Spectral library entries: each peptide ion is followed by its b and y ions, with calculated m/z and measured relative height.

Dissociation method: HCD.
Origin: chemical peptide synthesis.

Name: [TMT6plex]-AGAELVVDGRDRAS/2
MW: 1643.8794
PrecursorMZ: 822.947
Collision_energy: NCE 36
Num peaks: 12
301.207 28 b1
333.188 70 y3
358.229 81 b2
429.266 21 b3
448.215 31 y4
558.308 42 b4
656.857 10 b11++
661.338 77 y6
671.393 38 b5
734.907 13 b12++
984.556 100 b8
1287.665 19 y12

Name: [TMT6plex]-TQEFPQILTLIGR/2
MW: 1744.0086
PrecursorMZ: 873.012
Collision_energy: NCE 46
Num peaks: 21
175.119 53 y1
232.140 22 y2
331.218 51 b1
345.224 13 y3
458.309 11 y4
459.276 50 b2
559.356 11 y5
588.319 100 b3
672.440 8 y6
735.387 76 b4
785.524 5 y7
832.440 5 b5
913.583 2 y8
960.499 33 b6
1010.636 14 y9
1073.583 5 b7
1157.704 6 y10
1186.667 1 b8
1286.747 2 y11
1414.805 1 y12
1570.904 1 b12

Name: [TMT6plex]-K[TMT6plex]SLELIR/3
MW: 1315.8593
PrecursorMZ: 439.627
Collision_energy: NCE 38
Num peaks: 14
175.119 67 y1
288.203 7 y2
294.218 8 b1++
337.734 9 b2++
394.276 14 b3++
401.287 15 y3
458.797 100 b4++
515.339 39 b5++
530.330 7 y4
571.881 12 b6++
643.414 5 y5
730.446 12 y6
916.587 4 b4
1029.671 1 b5

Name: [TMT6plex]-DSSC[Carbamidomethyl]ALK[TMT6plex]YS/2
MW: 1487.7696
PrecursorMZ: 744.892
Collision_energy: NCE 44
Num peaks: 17
106.050 1 y1
269.113 2 y2
345.197 100 b1
432.229 32 b2
519.261 28 b3
529.281 2 y7++
610.839 12 b7++
626.371 22 y3
679.292 68 b4
692.371 2 b8++
739.455 7 y4
750.329 67 b5
810.492 4 y5
863.413 24 b6
970.523 3 y6
1057.555 2 y7
1144.587 4 y8

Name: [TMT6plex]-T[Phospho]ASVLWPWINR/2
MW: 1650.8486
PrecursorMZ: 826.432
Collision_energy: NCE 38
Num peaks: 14
175.119 49 y1
289.162 16 y2
402.246 17 y3
411.184 32 b1
482.221 6 b2
569.253 5 b3
685.378 100 y5
781.406 30 b5
871.457 46 y6
967.485 18 b6
984.541 38 y7
1083.610 16 y8
1170.642 25 y9
1241.679 32 y10

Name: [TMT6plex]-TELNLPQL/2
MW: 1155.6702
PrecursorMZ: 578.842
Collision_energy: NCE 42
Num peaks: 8
132.102 3 y1
260.160 6 y2
331.218 7 b1
357.213 15 y3
460.260 34 b2
573.345 34 b3
687.387 100 b4
800.472 15 b5

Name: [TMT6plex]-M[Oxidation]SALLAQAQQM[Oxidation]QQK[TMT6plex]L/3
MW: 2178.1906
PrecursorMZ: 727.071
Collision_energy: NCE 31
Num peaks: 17
377.206 6 b1
446.760 8 y5++
489.360 65 y2
535.275 18 b3
574.818 6 y7++
617.418 56 y3
648.359 94 b4
745.477 55 y4
761.443 100 b5
832.480 64 b6
892.512 32 y5
960.539 49 b7
1020.571 25 y6
1031.576 42 b8
1148.630 15 y7
1159.634 20 b9
1219.667 9 y8

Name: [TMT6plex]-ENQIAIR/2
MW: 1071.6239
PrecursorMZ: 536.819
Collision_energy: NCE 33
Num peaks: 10
175.119 100 y1
288.203 4 y2
359.213 17 b1
472.324 4 y4
473.256 7 b2
600.383 3 y5
601.314 45 b3
714.398 47 b4
785.435 64 b5
898.520 28 b6

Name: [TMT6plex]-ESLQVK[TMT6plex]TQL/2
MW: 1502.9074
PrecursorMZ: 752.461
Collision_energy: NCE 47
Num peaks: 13
260.160 1 y2
359.213 73 b1
361.208 2 y3
446.245 86 b2
559.329 61 b3
572.361 11 b6++
622.884 4 b7++
687.387 100 b4
718.466 17 y4
786.456 23 b5
817.534 7 y5
945.593 3 y6
1145.709 2 y8

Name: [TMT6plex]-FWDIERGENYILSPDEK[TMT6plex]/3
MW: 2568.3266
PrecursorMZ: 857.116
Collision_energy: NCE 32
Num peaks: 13
359.203 25 y4++
376.276 25 y1
505.318 100 y2
678.345 75 b3
717.398 75 y4
770.375 50 b10++
804.430 75 y5
826.917 75 b11++
883.459 75 b12++
917.514 50 y6
926.975 50 b13++
946.502 75 y14++
1033.015 50 b15++

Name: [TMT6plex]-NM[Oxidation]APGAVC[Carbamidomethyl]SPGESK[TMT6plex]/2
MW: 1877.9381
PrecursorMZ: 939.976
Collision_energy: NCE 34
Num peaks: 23
344.213 49 b1
376.276 33 y1
463.308 67 y2
491.249 49 b2
562.286 75 b3
592.350 7 y3
649.372 6 y4
659.338 32 b4
694.856 4 y12++
716.360 6 b5
746.425 100 y5
787.397 16 b6
833.457 38 y6
886.465 21 b7
993.487 41 y7
1046.496 8 b8
1092.556 15 y8
1133.528 9 b9
1163.593 6 y9
1220.614 6 y10
1317.667 58 y11
1388.704 9 y12
1416.645 2 b12

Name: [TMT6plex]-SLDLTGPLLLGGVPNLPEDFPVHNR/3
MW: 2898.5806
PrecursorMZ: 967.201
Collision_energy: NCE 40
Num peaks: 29
175.119 6 y1
289.162 5 y2
317.202 5 b1
426.221 7 y3
430.286 6 b2
525.289 2 y4
545.313 48 b3
555.770 3 y9++
612.312 2 y10++
622.342 23 y5
658.397 24 b4
759.445 30 b5
769.410 65 y6
816.466 100 b6
884.437 10 y7
913.519 9 b7
1013.480 4 y8
1026.603 50 b8
1110.533 44 y9
1139.687 17 b9
1223.617 5 y10
1252.771 5 b10
1309.793 3 b11
1337.660 3 y11
1366.814 7 b12
1434.712 33 y12
1465.883 2 b13
1590.802 1 y14
1647.824 5 y15

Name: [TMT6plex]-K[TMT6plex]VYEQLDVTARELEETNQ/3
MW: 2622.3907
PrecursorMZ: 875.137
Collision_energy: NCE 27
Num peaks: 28
147.076 65 y1
261.119 46 y2
294.218 7 b1++
343.752 7 b2++
362.167 20 y3
425.284 12 b3++
489.805 31 b4++
491.210 11 y4
553.834 52 b5++
587.428 6 b1
610.376 49 b6++
620.252 10 y5
667.890 100 b7++
717.424 43 b8++
767.948 20 b9++
803.466 10 b10++
881.517 10 b11++
946.038 11 b12++
1002.580 28 b13++
1018.480 6 y8
1067.101 38 b14++
1089.517 10 y9
1131.623 56 b15++
1182.147 54 b16++
1190.565 18 y10
1239.168 54 b17++
1289.633 16 y11
1404.660 13 y12

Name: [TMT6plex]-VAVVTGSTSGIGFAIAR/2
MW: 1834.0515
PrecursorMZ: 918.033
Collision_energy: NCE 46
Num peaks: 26
175.119 43 y1
246.156 9 y2
329.239 81 b1
359.240 4 y3
400.276 100 b2
430.277 5 y4
499.344 49 b3
577.346 2 y5
598.413 21 b4
634.367 5 y6
699.460 7 b5
747.451 2 y7
756.482 7 b6
804.473 4 y8
843.514 4 b7
891.505 3 y9
944.561 1 b8
992.552 2 y10
1031.593 1 b9
1079.584 1 y11
1088.615 3 b10
1136.606 3 y12
1237.654 3 y13
1336.722 3 y14
1435.790 1 y15
1506.828 2 y16